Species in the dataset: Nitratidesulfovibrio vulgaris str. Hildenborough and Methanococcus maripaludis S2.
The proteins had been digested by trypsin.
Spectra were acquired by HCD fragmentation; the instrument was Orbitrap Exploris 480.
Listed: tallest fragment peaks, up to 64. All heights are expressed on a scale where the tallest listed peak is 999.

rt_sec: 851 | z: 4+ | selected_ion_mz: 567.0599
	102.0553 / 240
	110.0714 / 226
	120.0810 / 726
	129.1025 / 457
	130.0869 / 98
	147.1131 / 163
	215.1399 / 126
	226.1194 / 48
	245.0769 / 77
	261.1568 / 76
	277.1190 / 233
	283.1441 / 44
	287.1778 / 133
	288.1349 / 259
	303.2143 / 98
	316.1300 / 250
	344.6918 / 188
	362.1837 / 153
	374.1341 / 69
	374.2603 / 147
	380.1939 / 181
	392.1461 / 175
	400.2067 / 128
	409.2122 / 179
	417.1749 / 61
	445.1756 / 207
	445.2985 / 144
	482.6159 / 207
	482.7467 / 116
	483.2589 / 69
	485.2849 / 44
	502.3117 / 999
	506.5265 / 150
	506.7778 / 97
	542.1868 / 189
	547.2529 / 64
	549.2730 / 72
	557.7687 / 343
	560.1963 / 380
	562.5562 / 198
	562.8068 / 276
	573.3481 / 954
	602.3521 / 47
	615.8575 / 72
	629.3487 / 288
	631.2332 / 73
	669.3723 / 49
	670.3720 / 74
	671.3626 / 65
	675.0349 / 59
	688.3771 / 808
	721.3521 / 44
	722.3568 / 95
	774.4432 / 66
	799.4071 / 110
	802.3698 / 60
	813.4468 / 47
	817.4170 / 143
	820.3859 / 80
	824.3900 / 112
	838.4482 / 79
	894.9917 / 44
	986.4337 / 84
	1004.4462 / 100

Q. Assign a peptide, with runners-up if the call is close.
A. EIHPLDDSKEAKKTAEIVNK
Probability: 0.99
Not ruled out: none in contention

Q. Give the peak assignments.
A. 102.06 = a1; 110.07 = immonium H; 129.10 = y1-H2O; 130.09 = y1-NH3; 147.11 = y1; 215.14 = a2; 261.16 = y2; 362.18 = b3-H2O; 380.19 = b3; 482.62 = y13^3; 506.53 = y18^4; 506.78 = y18^4 isotope; 562.56 = p-H2O^4; 562.81 = p-NH3^4; 602.35 = y5; 615.86 = y11^2; 629.35 = y17^3; 675.03 = y18^3; 774.44 = y7; 802.37 = b7-H2O; 820.39 = b7; 838.45 = y15^2; 894.99 = y16^2